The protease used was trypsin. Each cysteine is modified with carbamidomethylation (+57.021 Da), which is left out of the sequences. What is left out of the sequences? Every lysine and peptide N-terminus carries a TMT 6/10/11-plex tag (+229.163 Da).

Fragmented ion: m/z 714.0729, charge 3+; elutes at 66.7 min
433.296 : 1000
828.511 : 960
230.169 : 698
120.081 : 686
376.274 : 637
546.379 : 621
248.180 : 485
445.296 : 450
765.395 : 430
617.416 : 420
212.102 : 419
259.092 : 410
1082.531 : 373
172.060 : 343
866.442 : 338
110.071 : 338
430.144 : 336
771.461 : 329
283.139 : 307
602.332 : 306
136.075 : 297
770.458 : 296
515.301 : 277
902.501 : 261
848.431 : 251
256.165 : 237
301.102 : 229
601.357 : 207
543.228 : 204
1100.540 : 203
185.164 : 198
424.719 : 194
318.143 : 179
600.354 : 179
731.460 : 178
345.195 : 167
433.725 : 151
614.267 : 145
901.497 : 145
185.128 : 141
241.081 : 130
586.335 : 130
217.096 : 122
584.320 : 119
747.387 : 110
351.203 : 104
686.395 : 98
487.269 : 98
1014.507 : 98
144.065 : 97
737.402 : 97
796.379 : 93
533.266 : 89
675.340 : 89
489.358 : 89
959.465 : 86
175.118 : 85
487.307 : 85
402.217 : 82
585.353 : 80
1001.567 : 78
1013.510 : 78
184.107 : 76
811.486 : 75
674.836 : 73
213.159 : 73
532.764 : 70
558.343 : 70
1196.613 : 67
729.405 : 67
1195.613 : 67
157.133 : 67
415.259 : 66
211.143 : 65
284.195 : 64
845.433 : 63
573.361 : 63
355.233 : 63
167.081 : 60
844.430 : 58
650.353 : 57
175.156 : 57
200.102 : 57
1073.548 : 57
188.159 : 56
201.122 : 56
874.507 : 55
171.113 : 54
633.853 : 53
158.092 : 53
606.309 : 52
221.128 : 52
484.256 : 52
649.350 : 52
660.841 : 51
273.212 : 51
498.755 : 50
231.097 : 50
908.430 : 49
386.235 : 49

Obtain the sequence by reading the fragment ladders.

The precursor is at m/z 714.0729, its charge is 3+, and its neutral mass is 2139.197 Da.

The y series goes from the C-terminus, and its starting value is water plus a proton (19.018):
y1 376.274: +357.256 = K(+229.16)
y2 433.296: +57.022 = G
y3 546.379: +113.083 = L/I
y4 617.416: +71.037 = A
y5 731.460: +114.044 = N
y6 828.511: +97.051 = P
Remaining mass between the last y ion and MH+: 1311.69 = a gap, not read here

b ladder as read from the N-terminus, with a proton (1.007) as the base:
b1 345.195: +344.188 = D with the terminal +229.16
b2 402.217: +57.022 = G
b3 515.301: +113.084 = L/I
b4 602.332: +87.031 = S
b5 765.395: +163.063 = Y
b6 866.442: +101.047 = T
b7 1013.510: +147.068 = F
b8 1100.540: +87.030 = S

From b 1100.540, y 828.511 and the neutral mass: 212.16 = maybe L/I + V; order not shown

What the steps support is DGLSYTFS<212.16>PNALGK; they leave the rest open. L = Leu or Ile.

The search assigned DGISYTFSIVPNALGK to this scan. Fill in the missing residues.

212.16 Da is IV, whose residues add up to 212.152.
The whole peptide comes to 2139.198 Da, against 2139.197 measured.

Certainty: almost certain
Peak labels:
433.30 y2
828.51 y6
230.17 intact tag
120.08 immonium F
376.27 y1
546.38 y3
765.40 b5
617.42 y4
212.10 int(PN)
1082.53 b8-H2O
866.44 b6
283.14 int(PNA)
602.33 b4
136.08 immonium Y
515.30 b3
848.43 b6-H2O
1100.54 b8
185.16 int(IV-CO)
731.46 y5
345.20 b1
185.13 int(AL)
584.32 b4-H2O
747.39 b5-H2O
1014.51 b7 iso1
737.40 a5
487.31 a3
402.22 b2
1013.51 b7
184.11 int(PN-CO)
811.49 y6-NH3
213.16 int(IV)
1196.61 b9-H2O iso1
1195.61 b9-H2O
157.13 int(AL-CO)
201.12 int(IS)
171.11 int(GI)